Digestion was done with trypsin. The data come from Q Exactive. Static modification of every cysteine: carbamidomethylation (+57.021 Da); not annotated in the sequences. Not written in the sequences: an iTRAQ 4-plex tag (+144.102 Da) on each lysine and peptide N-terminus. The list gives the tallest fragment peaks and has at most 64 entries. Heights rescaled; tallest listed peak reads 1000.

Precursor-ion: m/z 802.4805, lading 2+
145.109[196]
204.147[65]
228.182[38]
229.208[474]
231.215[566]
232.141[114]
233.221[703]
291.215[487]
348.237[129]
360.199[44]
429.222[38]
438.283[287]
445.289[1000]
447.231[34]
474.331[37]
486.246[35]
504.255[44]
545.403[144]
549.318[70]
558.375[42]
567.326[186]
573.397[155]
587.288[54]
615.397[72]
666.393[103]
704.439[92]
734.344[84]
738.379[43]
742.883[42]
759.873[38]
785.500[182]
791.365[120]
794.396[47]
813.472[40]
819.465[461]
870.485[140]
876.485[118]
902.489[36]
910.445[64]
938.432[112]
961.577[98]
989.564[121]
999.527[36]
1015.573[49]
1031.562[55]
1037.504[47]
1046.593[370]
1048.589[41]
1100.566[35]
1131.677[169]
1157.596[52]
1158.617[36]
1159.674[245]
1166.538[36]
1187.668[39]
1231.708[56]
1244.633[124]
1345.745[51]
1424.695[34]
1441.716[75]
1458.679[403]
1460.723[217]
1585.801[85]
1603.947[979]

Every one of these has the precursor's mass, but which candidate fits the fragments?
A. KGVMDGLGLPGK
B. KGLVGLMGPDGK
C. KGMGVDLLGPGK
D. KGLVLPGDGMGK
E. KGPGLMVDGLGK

Answer: A (KGVMDGLGLPGK). Count of matched b and y ions: 16 for A, 4 for B, 9 for C, 4 for D and 4 for E.

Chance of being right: 99%
Peak identities: y(1) +K (291.215), y(2) +G (348.237), y(3) +P (445.289), y(4) +L (558.375), y(5) +G (615.397), y(7) +GL (785.500), y(9) +MD (1031.562), y(11) +GV (1187.668), b(2) +KG (474.331), b(3) +V (573.397), b(4) +M (704.439), b(5) +D (819.465), b(6) +G (876.485), b(7) +L (989.564), b(8) +G (1046.593), b(9) +L (1159.674), a(3) (545.403), a(7) (961.577), a(9) (1131.677), whole tag (145.109)
Probably mixed in: SQSGTEGFVEFK, charge 2, m/z 802.41; its peaks: b(2) (360.199), y(2) (438.283), b(3) (447.231), b(4) (504.255), y(3) (567.326), y(4) (666.393), b(6) (734.344), b(7) (791.365), y(6) (870.485), b(8) (938.432), y(7) (999.527), b(9) (1037.504), y(9) (1157.596), b(10) (1166.538), y(10) (1244.633)